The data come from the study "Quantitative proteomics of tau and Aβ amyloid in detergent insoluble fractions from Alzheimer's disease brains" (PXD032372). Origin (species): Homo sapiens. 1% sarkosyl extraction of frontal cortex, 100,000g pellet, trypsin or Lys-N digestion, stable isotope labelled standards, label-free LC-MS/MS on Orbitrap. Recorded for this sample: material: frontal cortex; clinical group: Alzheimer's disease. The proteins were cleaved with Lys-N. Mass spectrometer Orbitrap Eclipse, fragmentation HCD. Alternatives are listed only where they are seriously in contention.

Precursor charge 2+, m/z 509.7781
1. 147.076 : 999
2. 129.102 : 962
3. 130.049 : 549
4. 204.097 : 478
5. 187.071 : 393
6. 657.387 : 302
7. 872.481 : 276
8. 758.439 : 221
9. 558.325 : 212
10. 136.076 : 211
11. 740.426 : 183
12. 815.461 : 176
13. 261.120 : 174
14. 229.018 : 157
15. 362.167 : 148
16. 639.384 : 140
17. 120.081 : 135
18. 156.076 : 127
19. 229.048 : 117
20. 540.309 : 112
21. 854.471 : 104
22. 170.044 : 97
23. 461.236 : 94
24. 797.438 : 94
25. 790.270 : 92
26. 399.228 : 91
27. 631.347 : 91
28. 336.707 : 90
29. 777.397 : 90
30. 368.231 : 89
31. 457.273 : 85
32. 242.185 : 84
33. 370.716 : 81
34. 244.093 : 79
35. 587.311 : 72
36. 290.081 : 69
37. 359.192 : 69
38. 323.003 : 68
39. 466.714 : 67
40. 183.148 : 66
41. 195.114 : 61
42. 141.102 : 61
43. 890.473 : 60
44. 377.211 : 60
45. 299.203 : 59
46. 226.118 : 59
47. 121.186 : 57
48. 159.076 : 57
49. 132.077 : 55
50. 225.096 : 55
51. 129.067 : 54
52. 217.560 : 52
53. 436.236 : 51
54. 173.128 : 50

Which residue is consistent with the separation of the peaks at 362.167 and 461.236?
Gap: 99.069 | Match: valine (V) | Residue mass: 99.068

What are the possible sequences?
KGLSATVTGGQ 99%

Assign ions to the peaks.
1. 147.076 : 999 y1
2. 129.102 : 962 ?
3. 130.049 : 549 y1-NH3
4. 204.097 : 478 y2
5. 187.071 : 393 y2-NH3
6. 657.387 : 302 b7
7. 872.481 : 276 b10
8. 758.439 : 221 b8
9. 558.325 : 212 b6
10. 136.076 : 211 ?
11. 740.426 : 183 b8-H2O
12. 815.461 : 176 b9
13. 261.120 : 174 y3
14. 229.018 : 157 ?
15. 362.167 : 148 y4
16. 639.384 : 140 b7-H2O
17. 120.081 : 135 ?
18. 156.076 : 127 ?
19. 229.048 : 117 ?
20. 540.309 : 112 b6-H2O
21. 854.471 : 104 b10-H2O
22. 170.044 : 97 ?
23. 461.236 : 94 y5
24. 797.438 : 94 b9-H2O
25. 790.270 : 92 ?
26. 399.228 : 91 b9-H2O++
27. 631.347 : 91 ?
28. 336.707 : 90 ?
29. 777.397 : 90 ?
30. 368.231 : 89 b4-H2O
31. 457.273 : 85 b5
32. 242.185 : 84 ?
33. 370.716 : 81 b8-H2O++
34. 244.093 : 79 y3-NH3
35. 587.311 : 72 ?
36. 290.081 : 69 ?
37. 359.192 : 69 internal SATV
38. 323.003 : 68 ?
39. 466.714 : 67 ?
40. 183.148 : 66 ?
41. 195.114 : 61 ?
42. 141.102 : 61 ?
43. 890.473 : 60 ?
44. 377.211 : 60 ?
45. 299.203 : 59 b3
46. 226.118 : 59 ?
47. 121.186 : 57 ?
48. 159.076 : 57 internal SA
49. 132.077 : 55 ?
50. 225.096 : 55 ?
51. 129.067 : 54 y1-H2O
52. 217.560 : 52 ?
53. 436.236 : 51 ?
54. 173.128 : 50 ?

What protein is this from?
Myelin proteolipid protein (PLP1, P60201), residues 111 to 121.